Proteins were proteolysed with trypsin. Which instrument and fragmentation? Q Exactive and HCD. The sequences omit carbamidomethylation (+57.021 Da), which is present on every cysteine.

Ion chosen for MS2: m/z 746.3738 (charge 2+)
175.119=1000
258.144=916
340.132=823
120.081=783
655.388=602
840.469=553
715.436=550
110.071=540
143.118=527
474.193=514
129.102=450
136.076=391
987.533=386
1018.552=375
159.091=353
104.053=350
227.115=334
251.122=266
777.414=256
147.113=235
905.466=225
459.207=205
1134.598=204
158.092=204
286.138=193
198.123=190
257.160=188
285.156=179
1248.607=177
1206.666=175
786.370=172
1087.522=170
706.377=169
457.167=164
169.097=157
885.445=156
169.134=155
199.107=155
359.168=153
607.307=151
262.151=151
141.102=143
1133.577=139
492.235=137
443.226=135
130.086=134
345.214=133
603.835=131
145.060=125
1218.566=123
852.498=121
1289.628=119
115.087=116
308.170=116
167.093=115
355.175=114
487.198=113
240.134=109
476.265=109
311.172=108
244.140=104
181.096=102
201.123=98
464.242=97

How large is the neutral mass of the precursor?
(m/z − 1.00728) × 2 = 1490.733 Da.

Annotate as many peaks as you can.
104.05 M immonium; 158.09 y1-NH3; 175.12 y1; 227.12 b2-NH3; 244.14 b2; 257.16 y2-NH3; 359.17 b3; 443.23 b8++; 457.17 b4-NH3; 474.19 b4; 476.27 y4; 607.31 y5; 706.38 y6; 777.41 y7; 786.37 b7; 885.45 b8; 905.47 y8; 1018.55 y9; 1087.52 b10; 1133.58 y10; 1218.57 b11; 1248.61 y11

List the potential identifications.
SRDDLQAVMAMVR - very strong, 99%

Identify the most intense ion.
m/z 175.119 represents y1, namely the last residue (R), charge 1+.

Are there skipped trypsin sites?
1; cleavage was missed after R2.